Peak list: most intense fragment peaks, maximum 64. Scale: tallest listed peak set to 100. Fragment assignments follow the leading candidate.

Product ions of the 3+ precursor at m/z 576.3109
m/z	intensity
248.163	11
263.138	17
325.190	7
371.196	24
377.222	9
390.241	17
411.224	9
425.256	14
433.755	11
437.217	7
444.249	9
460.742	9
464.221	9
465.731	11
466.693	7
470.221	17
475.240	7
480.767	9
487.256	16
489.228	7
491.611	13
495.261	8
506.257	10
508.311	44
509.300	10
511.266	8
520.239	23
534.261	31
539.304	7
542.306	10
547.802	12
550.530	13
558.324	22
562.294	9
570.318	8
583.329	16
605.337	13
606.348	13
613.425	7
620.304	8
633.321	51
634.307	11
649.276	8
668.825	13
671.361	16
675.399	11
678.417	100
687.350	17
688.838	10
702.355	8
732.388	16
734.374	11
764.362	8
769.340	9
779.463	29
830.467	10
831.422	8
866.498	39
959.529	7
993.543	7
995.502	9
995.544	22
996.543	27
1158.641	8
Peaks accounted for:
248.163,y2 +TK
508.311,y4 +FL
678.417,y6 +GL
779.463,y7 +T
390.241,y7++
866.498,y8 +S
433.755,y8++
995.544,y9 +E
547.802,y10++ +V
371.196,b4
534.261,b5 +Y
633.321,b6 +V
732.388,b7 +V
539.304,y10-NH3++
506.257,a5
570.318,p-H2O+++
263.138,internal YV
996.543,y9 iso1
Potential peptides:
- IGAEYVVESTGLFLTK (prob. 99%)
Modifications: none
Calculated monoisotopic mass: 1725.9189 Da
Share of listed intensity explained: 49%
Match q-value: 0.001
Cleavage: one end was not made by the enzyme
Residues the ladder does not order: I1-E4, G11-L12, F13-L14, T15-K16

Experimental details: Cleaved with trypsin. The instrument in this experiment was timsTOF Pro.